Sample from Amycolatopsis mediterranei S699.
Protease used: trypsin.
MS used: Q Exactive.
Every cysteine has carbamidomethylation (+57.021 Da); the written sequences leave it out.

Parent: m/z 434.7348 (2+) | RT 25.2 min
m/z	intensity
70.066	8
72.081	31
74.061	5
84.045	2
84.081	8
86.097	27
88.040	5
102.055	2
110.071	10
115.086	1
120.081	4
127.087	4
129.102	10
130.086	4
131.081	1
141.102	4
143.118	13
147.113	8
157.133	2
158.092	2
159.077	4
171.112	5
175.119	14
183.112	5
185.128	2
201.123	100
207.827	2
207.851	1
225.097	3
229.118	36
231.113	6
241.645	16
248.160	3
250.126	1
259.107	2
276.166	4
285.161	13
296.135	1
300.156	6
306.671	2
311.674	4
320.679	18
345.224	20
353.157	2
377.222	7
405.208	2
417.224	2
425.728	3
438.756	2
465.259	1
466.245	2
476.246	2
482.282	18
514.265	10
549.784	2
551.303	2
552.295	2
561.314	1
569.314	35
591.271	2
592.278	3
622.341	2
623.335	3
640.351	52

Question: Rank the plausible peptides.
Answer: DLASHGIR - 99%

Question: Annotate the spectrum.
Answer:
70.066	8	?
72.081	31	?
74.061	5	?
84.045	2	?
84.081	8	?
86.097	27	imm. L/I
88.040	5	a1
102.055	2	?
110.071	10	imm. H
115.086	1	?
120.081	4	?
127.087	4	?
129.102	10	?
130.086	4	?
131.081	1	internal AS-CO
141.102	4	?
143.118	13	internal GI-CO
147.113	8	?
157.133	2	internal LA-CO
158.092	2	y1-NH3
159.077	4	internal AS
171.112	5	internal GI
175.119	14	y1
183.112	5	?
185.128	2	internal LA
201.123	100	a2
207.827	2	?
207.851	1	?
225.097	3	internal SH
229.118	36	b2
231.113	6	?
241.645	16	y4 2+
248.160	3	?
250.126	1	?
259.107	2	?
276.166	4	?
285.161	13	y5 2+
296.135	1	internal ASH
300.156	6	b3
306.671	2	?
311.674	4	y6-H2O 2+
320.679	18	y6 2+
345.224	20	y3
353.157	2	internal ASHG
377.222	7	y7 2+
405.208	2	?
417.224	2	?
425.728	3	prec-H2O 2+
438.756	2	?
465.259	1	y4-NH3
466.245	2	?
476.246	2	?
482.282	18	y4
514.265	10	?
549.784	2	?
551.303	2	y5-H2O
552.295	2	?
561.314	1	?
569.314	35	y5
591.271	2	?
592.278	3	?
622.341	2	y6-H2O
623.335	3	?
640.351	52	y6

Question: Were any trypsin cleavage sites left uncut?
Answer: Missed cleavages: none.